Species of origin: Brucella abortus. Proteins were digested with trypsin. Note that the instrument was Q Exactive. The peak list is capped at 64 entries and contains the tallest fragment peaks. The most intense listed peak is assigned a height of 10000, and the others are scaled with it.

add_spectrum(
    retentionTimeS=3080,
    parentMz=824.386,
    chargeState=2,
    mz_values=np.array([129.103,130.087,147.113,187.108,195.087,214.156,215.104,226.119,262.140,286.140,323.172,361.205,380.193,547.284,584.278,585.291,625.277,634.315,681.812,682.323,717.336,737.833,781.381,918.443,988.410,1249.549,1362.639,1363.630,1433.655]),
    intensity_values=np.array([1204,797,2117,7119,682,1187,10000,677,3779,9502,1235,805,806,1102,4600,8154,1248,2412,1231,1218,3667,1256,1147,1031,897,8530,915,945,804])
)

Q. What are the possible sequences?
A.
- DVAIGC(+57.02)NHFSWVDK: 99%

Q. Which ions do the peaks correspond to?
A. 215.104: b2, 286.140: b3, 1249.549: y10, 187.108: a2, 262.140: y2, 717.336: y12 2+, 634.315: y5, 147.113: y1, 625.277: y10 2+, 681.812: y11 2+, 129.103: y1-H2O, 781.381: y6, 547.284: y4, 918.443: y7, 1362.639: y11, 361.205: y3, 1433.655: y12, 130.087: y1-NH3

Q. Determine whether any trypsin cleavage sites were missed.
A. Missed sites: 0.

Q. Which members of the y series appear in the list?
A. y1, y2, y3, y4, y5, y6, y7, y10, y11 and y12.